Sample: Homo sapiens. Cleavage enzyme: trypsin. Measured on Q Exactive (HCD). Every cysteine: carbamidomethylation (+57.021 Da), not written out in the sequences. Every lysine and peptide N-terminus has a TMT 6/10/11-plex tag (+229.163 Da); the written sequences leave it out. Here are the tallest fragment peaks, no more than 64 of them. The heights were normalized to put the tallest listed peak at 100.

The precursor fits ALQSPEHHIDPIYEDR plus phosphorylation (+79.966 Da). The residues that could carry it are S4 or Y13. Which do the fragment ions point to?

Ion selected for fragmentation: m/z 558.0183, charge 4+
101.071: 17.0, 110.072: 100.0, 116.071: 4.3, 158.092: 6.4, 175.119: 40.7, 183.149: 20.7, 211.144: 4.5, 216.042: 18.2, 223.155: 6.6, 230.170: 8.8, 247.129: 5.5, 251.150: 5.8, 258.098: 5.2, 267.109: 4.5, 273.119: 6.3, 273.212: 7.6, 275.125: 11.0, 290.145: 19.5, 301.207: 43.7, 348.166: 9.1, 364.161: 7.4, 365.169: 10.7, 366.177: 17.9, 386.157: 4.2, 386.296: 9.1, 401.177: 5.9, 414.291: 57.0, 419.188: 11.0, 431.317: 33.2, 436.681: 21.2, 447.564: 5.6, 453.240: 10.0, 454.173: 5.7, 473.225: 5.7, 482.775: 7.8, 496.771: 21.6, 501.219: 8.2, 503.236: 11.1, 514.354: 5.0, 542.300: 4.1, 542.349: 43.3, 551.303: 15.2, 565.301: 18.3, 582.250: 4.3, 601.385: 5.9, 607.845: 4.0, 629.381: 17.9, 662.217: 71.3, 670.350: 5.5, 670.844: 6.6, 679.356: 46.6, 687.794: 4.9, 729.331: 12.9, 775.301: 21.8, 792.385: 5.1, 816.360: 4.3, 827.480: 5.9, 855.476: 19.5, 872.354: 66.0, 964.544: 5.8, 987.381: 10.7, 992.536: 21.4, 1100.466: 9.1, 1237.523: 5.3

The peptide is ALQSPEHHIDPIY(+79.97)EDR; the site is Y13. ion(s): y4 at 662.217, b10^2 at 679.356 and y6 at 872.354 | fits: Y13 | does not fit: S4.

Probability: 0.99
Matched peaks:
m/z 101.071: Q immonium
m/z 110.072: H immonium
m/z 158.092: y1-NH3
m/z 175.119: y1
m/z 183.149: internal PI-CO
m/z 211.144: internal PI
m/z 216.042: Y(ph) immonium
m/z 223.155: internal HI-CO
m/z 230.170: intact tag
m/z 247.129: internal HH-CO
m/z 251.150: internal HI
m/z 267.109: internal EH
m/z 273.119: y2-NH3
m/z 273.212: a1
m/z 275.125: internal HH
m/z 290.145: y2
m/z 301.207: b1
m/z 364.161: internal PEH
m/z 366.177: internal HID
m/z 386.296: a2
m/z 401.177: y3-H2O
m/z 414.291: b2
m/z 419.188: y3
m/z 436.681: y6^2
m/z 453.240: b10^3
m/z 454.173: internal PIY(+79.97)
m/z 496.771: b7^2
m/z 501.219: internal PEHH
m/z 503.236: internal HHID
m/z 514.354: a3
m/z 542.349: b3
m/z 565.301: b8^2
m/z 601.385: a4
m/z 629.381: b4
m/z 662.217: y4
m/z 670.350: b10-H2O^2
m/z 670.844: b10-NH3^2
m/z 679.356: b10^2
m/z 687.794: y10^2
m/z 729.331: internal PEHHID
m/z 775.301: y5
m/z 827.480: a6
m/z 855.476: b6
m/z 872.354: y6
m/z 964.544: a7
m/z 987.381: y7
m/z 992.536: b7
m/z 1100.466: y8
m/z 1237.523: y9